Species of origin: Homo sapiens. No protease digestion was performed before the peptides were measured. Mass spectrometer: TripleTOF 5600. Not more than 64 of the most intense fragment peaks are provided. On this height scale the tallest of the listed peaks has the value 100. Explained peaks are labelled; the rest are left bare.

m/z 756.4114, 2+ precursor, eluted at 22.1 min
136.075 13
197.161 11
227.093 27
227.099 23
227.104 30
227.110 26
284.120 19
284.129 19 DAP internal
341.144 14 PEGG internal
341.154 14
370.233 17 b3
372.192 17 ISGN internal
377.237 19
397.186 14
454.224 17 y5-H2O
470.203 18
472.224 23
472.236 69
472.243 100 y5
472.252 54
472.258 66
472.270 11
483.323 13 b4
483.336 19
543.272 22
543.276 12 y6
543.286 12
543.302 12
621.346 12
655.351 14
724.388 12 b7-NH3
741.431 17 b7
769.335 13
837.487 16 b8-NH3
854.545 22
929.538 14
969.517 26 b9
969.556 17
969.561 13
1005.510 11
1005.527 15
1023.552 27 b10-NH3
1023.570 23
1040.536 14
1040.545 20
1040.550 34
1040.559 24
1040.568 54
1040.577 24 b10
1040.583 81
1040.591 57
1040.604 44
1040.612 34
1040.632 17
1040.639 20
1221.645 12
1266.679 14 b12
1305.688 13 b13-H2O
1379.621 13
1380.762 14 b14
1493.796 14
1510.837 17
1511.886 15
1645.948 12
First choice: KQLISGNLDAPEGGL
Certainty: high
Elemental formula: C65H110N18O23; Error: +6.0 ppm; Intensity explained: 25%; Backbone bonds with an ion: 7 of 14; Measured neutral mass: 1510.808 Da; Order not shown by the fragments: K1-L3, S5-N7, L8-D9, P11-E12